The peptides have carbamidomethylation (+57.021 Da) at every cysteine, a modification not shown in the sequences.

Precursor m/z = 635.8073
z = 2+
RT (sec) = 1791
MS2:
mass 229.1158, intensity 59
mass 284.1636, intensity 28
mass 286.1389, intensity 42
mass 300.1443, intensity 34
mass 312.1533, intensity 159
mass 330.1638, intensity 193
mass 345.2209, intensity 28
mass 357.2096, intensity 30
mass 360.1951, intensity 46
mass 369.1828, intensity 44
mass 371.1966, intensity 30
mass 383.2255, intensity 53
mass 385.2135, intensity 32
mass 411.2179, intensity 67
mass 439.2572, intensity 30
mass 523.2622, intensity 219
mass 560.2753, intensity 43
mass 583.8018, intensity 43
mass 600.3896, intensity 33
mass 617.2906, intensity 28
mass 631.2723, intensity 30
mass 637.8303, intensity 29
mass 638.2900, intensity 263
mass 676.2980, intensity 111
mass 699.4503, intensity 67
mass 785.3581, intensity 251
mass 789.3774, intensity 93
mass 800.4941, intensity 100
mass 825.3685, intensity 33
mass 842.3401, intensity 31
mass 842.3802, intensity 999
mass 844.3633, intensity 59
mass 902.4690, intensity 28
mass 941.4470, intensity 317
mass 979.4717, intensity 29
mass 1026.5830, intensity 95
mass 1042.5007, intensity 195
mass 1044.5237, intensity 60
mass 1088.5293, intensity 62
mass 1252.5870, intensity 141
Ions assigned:
y3 +GQR 360.1951
y4 +Y 523.2622
y5 +D 638.2900
y6 +F 785.3581
y7 +G 842.3802
y8 +V 941.4470
y9 +T 1042.5007
b2 +VE 229.1158
b3 +T 330.1638
b3-H2O 312.1533
Peptide: VETVGFDYGQR
Probability: 0.99
Modified residues: none
Chemical formula: C56H83N15O19
Explained intensity: 64%
Cleavages seen: 7 of 10
Source protein: 7-cyano-7-deazaguanine synthase (queC, B8H3X3)
Order not shown by the fragments: V1-E2, G9-R11

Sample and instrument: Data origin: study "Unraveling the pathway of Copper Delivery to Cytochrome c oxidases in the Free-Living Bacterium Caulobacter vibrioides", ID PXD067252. The specimen is from Caulobacter vibrioides NA1000. The study examines how Caulobacter vibrioides delivers copper to its aa3-type and cbb3-type cytochrome c oxidases, including the roles of the FixI ATPase, the PccA chaperone, CtaG and the outer membrane receptor TccA. Label-free proteomics compared whole-cell proteomes of wild type and Cu-trafficking or oxidase mutants, and of cells grown aerobically or microaerobically in PYE medium. Conditions of this sample: strain: NA1000; material: whole cells. The proteins were cleaved with trypsin. For these measurements the instrument was timsTOF Pro.